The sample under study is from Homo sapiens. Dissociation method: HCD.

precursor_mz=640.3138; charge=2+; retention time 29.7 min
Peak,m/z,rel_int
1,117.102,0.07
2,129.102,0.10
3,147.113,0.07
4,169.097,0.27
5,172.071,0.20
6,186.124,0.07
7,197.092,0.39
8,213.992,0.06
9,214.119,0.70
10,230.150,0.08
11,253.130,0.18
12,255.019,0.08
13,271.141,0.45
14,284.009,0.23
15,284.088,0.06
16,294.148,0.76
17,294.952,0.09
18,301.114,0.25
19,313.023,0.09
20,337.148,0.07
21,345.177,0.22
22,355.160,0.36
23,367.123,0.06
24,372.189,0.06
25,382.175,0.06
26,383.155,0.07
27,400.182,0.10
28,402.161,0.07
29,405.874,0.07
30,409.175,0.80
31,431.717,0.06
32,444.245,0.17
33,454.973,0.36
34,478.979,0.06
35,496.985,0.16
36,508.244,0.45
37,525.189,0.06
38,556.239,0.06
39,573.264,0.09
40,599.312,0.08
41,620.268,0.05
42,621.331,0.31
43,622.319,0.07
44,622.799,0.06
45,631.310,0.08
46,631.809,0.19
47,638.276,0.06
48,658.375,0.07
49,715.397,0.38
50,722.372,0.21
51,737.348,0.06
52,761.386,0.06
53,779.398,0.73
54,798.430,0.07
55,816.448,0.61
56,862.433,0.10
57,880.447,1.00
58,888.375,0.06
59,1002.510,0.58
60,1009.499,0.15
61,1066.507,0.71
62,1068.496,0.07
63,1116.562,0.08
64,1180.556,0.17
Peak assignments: y1 +K (147.11) | y2 +M[Oxidation] (294.15) | y3 +D (409.18) | y4 +V (508.24) | y5 +L (621.33) | y6 +T (722.37) | y7 +G (779.40) | y8 +T (880.45) | y10 +GE (1066.51) | y11 +N (1180.56) | b2 +VN (214.12) | b3 +G (271.14) | b4 +E (400.18) | y1-H2O (129.10) | y2-CH4SO (230.15) | y3-CH4SO (345.18) | y4-CH4SO (444.25) | y6-CH4SO (658.38) | y7-CH4SO (715.40) | y7-H2O (761.39) | y8-CH4SO (816.45) | y8-H2O (862.43) | y8-H2O++ (431.72) | y10-CH4SO (1002.51) | b2-NH3 (197.09) | b3-H2O (253.13) | b4-H2O (382.18) | b4-NH3 (383.16) | a2 (186.12) | a4 (372.19) | p-H2O++ (631.31) | int NG (172.07) | int NGE (301.11) | int NGET (402.16)
Ranking:
1. VNGETGTLVDM[Oxidation]K	99%
Modifications: oxidation on M11 | Monoisotopic mass: 1278.6126 Da | Error: +0.4 ppm | Intensity explained: 76% | Bond coverage: 11 of 11 | Protein: T-complex protein 1 subunit gamma (CCT3, P49368) | Protein positions: 480-491 | Neutral mass: 1278.613 Da | Order not shown by the fragments: none